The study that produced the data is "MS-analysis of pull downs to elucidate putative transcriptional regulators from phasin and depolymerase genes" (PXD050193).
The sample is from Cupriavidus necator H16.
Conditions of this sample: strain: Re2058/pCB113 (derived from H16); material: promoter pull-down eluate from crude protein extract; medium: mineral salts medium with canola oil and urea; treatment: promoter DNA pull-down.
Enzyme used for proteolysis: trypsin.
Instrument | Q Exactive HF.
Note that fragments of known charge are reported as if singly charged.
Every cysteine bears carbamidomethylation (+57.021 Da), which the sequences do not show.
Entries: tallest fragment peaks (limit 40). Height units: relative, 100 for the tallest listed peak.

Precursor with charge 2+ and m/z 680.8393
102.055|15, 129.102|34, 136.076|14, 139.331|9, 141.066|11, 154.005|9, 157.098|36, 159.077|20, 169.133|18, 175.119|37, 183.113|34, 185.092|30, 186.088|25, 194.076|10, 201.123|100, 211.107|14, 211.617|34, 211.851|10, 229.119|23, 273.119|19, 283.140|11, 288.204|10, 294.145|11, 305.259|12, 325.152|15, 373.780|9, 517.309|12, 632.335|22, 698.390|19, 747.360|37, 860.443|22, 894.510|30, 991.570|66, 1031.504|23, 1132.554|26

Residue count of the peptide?
A total of 12 residues.

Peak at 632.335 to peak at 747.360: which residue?
Taking the difference yields 115.025, in agreement with aspartate (D), residue mass 115.027.

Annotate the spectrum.
* 175.119 = y1
* 288.204 = y2
* 517.309 = y4
* 632.335 = y5
* 747.360 = y6
* 860.443 = y7
* 1031.504 = y9
* 1132.554 = y10
* 229.119 = b2
* 211.107 = b2-H2O
* 102.055 = a1
* 201.123 = a2
* 141.066 = int(TG-H2O)
* 159.077 = int(TG)
* 273.119 = int(TGN)

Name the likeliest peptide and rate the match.
EVTGNLDDTQLR, very high

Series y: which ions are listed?
y1, y2, y4, y5, y6, y7, y9 and y10.

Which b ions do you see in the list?
b2.

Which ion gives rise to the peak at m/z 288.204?
m/z 288.204 is assigned as y2, that is, the last 2 residues (LR), charge 1+.